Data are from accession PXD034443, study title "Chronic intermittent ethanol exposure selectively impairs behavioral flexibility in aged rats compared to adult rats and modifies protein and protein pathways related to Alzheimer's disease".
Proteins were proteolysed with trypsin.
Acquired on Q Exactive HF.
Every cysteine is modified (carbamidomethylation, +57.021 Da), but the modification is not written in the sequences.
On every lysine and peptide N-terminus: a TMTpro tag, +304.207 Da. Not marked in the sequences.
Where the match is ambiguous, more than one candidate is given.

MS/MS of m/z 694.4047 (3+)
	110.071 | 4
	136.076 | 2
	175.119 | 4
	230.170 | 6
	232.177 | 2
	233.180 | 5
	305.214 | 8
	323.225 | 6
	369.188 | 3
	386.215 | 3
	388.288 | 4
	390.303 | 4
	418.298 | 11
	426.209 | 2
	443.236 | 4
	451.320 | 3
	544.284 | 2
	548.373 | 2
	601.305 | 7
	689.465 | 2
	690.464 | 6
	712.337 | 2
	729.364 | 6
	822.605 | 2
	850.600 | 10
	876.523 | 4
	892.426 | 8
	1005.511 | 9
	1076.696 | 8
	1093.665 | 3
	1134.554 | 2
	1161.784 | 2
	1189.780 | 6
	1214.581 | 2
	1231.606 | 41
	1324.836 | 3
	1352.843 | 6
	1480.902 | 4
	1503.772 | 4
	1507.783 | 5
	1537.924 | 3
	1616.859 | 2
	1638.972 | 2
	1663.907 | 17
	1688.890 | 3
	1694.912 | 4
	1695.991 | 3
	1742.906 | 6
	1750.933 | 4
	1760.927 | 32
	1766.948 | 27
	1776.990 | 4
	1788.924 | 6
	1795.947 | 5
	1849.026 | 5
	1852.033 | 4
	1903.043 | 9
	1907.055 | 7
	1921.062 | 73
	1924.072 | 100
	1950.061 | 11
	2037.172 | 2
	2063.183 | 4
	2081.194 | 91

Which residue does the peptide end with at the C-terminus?
Arginine [R].

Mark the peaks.
Imm-Y at 136.076 | y1 at 175.119 | tag ion at 305.214 | y4-NH3 at 369.188 | y4 at 386.215 | a1 at 390.303 | b1 at 418.298 | y5-NH3 at 426.209 | y5 at 443.236 | y6 at 544.284 | y7 at 601.305 | y8-NH3 at 712.337 | y8 at 729.364 | a2 at 822.605 | b2 at 850.600 | y9 at 892.426 | y10 at 1005.511 | b4 at 1076.696 | y11 at 1134.554 | a5 at 1161.784 | b5 at 1189.780 | y12-NH3 at 1214.581 | y12 at 1231.606 | b6 at 1352.843 | b7 at 1480.902 | b8 at 1537.924 | b9 at 1638.972 | y13 at 1663.907 | b10 at 1695.991 | precursor at 2081.194

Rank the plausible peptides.
IKPELYQGTGPGGR
P(correct): 99%